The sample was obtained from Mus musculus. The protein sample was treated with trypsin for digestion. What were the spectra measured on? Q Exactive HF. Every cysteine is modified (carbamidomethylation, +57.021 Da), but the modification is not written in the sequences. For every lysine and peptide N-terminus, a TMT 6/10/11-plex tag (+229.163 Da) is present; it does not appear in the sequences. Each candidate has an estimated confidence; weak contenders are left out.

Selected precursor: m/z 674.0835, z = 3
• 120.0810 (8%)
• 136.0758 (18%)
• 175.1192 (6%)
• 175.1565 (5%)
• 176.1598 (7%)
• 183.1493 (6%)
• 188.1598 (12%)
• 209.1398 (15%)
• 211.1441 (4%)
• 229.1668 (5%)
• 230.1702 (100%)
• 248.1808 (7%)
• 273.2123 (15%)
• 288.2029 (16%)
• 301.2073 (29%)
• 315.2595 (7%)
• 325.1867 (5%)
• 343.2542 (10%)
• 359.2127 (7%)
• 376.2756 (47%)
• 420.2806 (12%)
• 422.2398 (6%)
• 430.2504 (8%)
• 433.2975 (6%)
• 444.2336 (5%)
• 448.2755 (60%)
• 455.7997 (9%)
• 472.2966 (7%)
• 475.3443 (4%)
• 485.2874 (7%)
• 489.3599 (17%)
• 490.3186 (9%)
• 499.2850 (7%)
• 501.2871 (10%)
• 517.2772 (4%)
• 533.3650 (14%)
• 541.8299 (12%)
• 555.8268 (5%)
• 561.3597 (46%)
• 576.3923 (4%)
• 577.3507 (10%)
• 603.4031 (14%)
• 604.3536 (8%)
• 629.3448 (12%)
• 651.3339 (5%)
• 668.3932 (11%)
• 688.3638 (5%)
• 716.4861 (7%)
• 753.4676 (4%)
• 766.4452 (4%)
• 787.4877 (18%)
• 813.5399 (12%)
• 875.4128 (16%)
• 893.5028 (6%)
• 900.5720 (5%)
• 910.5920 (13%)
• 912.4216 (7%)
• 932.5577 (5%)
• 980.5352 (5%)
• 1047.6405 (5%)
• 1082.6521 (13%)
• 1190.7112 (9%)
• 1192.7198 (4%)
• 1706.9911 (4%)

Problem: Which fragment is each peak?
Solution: y1 376.28; y2 489.36; y3 603.40; y4 716.49; y5 813.54; y6 910.59; y6++ 455.80; b1 343.25; b2 472.30; b8++ 499.29; b9++ 555.83; b10++ 604.35; b13++ 766.45; b4-NH3 668.39; b7-NH3 893.50; b8-NH3 980.54; a1 315.26; PLN internal 325.19; PPLN internal 422.24; whole tag 230.17

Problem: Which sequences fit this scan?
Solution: {"IEGRPGASLPPLNLK": "99%"}